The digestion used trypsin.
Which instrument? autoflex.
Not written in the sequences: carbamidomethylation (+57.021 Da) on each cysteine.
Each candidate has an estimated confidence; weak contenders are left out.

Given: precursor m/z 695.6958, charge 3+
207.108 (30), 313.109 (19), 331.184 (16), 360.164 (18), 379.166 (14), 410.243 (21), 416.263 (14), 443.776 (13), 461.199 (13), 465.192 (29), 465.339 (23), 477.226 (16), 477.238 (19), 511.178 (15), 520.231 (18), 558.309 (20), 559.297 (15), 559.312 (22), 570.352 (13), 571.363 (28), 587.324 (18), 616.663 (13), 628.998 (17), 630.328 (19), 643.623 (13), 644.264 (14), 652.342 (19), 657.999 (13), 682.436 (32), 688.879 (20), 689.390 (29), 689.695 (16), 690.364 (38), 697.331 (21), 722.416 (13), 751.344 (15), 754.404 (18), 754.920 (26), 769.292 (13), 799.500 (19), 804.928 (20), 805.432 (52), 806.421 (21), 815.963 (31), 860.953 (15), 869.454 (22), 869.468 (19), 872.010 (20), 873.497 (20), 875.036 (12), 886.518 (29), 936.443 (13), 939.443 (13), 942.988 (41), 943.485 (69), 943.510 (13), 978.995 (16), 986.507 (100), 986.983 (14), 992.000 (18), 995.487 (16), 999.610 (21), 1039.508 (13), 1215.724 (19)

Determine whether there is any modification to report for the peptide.
No.

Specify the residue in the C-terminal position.
It is lysine (K).

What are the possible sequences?
ISFETMYDVLSTKPVLNK
Reliability: near certain, 99%

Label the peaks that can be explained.
443.776 → y8++
465.192 → int. SFET
477.238 → b4
570.352 → y5
628.998 → y16+++
688.879 → y12++
689.695 → p-H2O+++
754.404 → y13++
799.500 → y7
804.928 → y14++
860.953 → y15-NH3++
869.454 → y15++
886.518 → y8
942.988 → y16++
943.485 → y16++ M+1
986.507 → y17++
999.610 → y9